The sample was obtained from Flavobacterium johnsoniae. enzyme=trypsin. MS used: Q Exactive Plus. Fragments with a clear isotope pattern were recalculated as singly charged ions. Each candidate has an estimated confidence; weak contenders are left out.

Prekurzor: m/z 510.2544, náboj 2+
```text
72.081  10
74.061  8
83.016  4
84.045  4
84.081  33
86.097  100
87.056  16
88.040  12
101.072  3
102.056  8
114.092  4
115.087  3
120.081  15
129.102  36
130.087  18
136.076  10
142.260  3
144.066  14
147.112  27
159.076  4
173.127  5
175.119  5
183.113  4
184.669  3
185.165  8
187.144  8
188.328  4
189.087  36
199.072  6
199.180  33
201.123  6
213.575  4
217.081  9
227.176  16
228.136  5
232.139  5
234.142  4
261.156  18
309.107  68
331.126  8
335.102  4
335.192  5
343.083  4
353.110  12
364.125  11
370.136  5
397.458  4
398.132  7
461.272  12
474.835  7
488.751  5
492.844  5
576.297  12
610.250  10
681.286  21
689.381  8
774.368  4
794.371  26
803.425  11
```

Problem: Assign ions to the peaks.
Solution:
147.112 → y(1) +K
261.156 → y(2) +N
461.272 → y(4) +SL
576.297 → y(5) +D
689.381 → y(6) +L
803.425 → y(7) +N
217.081 → b(2) +DT
331.126 → b(3) +N
129.102 → y(1)-H2O
130.087 → y(1)-NH3
199.072 → b(2)-H2O
88.040 → a(1)
189.087 → a(2)
74.061 → imm T
84.081 → imm K-NH3
86.097 → imm L/I
87.056 → imm N

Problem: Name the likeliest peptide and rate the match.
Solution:
1) DTNLDSLNK (99%)

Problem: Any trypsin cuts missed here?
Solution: None were missed.

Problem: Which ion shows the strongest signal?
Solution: Peak m/z 86.097 -> imm L/I: the immonium ion of leucine or isoleucine.

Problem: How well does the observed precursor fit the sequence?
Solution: The error is +1.1 ppm relative to the theoretical m/z of 510.2538.